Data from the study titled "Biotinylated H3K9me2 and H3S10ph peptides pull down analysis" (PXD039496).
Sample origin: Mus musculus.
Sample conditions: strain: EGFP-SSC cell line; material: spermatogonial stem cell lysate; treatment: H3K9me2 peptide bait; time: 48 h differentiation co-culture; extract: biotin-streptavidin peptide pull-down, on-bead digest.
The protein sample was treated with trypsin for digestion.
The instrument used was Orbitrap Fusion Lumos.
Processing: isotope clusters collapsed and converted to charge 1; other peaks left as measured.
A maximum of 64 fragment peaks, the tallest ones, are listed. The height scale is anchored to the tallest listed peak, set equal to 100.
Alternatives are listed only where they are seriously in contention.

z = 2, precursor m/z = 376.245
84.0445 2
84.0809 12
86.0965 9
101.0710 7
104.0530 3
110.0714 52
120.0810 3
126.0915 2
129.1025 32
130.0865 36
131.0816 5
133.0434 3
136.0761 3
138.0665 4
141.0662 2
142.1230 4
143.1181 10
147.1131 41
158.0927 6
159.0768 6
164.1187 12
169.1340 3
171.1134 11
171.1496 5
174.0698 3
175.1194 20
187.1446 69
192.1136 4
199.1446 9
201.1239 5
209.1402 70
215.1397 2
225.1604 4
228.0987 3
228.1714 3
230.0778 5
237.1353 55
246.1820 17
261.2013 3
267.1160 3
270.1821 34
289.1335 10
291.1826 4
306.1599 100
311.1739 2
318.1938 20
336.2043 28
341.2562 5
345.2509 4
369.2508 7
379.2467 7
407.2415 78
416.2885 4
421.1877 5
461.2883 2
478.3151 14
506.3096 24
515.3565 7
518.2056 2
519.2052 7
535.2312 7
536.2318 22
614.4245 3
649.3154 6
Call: HVVAVVK
Confidence in the match: 0.99
Close rivals: none close
Modifications: none | Formula: C35H62N10O8 | Calculated mass: 750.4752 Da | Explained intensity: 61% | Bonds covered: 6 of 6 | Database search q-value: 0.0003 | Source protein: DDB1- and CUL4-associated factor 13 (Dcaf13, Q6PAC3) | Organism: Mus musculus | Precursor neutral mass: 750.475 Da
What each peak is:
m/z 147.11: y1
m/z 246.18: y2
m/z 345.25: y3
m/z 416.29: y4
m/z 515.36: y5
m/z 614.42: y6
m/z 237.14: b2
m/z 336.20: b3
m/z 407.24: b4
m/z 506.31: b5
m/z 129.10: y1-H2O
m/z 130.09: y1-NH3
m/z 228.17: y2-H2O
m/z 318.19: b3-H2O
m/z 209.14: a2
m/z 379.25: a4
m/z 478.32: a5
m/z 143.12: internal VA-CO
m/z 171.11: internal VA
m/z 171.15: internal VV-CO
m/z 199.14: internal VV
m/z 270.18: internal VVA
m/z 369.25: internal VVAV
m/z 84.08: immonium K-NH3
m/z 110.07: immonium H